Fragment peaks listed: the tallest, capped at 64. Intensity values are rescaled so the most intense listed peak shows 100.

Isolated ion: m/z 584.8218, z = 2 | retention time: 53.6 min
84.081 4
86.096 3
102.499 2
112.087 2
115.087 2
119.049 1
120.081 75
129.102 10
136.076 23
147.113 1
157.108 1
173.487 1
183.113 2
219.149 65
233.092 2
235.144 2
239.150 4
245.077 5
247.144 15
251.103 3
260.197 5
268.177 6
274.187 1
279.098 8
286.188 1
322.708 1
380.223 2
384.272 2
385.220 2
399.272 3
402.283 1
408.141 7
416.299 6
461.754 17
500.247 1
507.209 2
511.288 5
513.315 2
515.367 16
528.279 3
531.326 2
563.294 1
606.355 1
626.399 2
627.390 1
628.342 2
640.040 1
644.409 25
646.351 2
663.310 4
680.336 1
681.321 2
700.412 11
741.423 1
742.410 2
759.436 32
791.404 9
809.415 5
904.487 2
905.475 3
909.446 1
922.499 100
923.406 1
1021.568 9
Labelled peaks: 84.081: imm. K-NH3; 86.096: imm. L/I; 112.087: imm. R-NH3; 120.081: imm. F; 136.076: imm. Y; 219.149: a2; 245.077: int(DE); 247.144: b2; 251.103: int(YD-CO); 260.197: y2; 279.098: int(YD); 322.708: y5++; 380.223: y6++; 384.272: int(VRK); 385.220: int(EVR); 399.272: y3-NH3; 408.141: int(YDE); 416.299: y3; 461.754: y7++; 500.247: int(DEVR); 507.209: int(VYDE); 511.288: y8++; 513.315: int(EVRK); 515.367: y4; 626.399: y5-H2O; 644.409: y5; 741.423: y6-H2O; 742.410: y6-NH3; 759.436: y6; 904.487: y7-H2O; 905.475: y7-NH3; 909.446: b7; 922.499: y7; 1021.568: y8
Suggested sequence: FVYDEVRKL
Match confidence: confident, 99%
Lower-ranked matches: none in contention
Monoisotopic mass: 1167.6288 Da | Precursor mass error: +0.2 ppm | Bonds covered: 7 of 8 | Protein match: Sodium/potassium-transporting ATPase subunit alpha-1 (ATP1A1, P05023) | Protein positions: 999-1007 | Observed mass: 1167.629 Da

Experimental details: Species of origin: Homo sapiens. Sample details: run type: fraction series; strain: SK-N-MC expressing HLA-A*02:01; material: cells; health: Ewing sarcoma; treatment: interferon gamma; dose: 100 IU/mL; time: 24 h; extract: HLA class I peptides (bb7.2 immunoprecipitation); fraction: 10. No protease was added before measurement. Data were collected with HCD fragmentation on Orbitrap Fusion.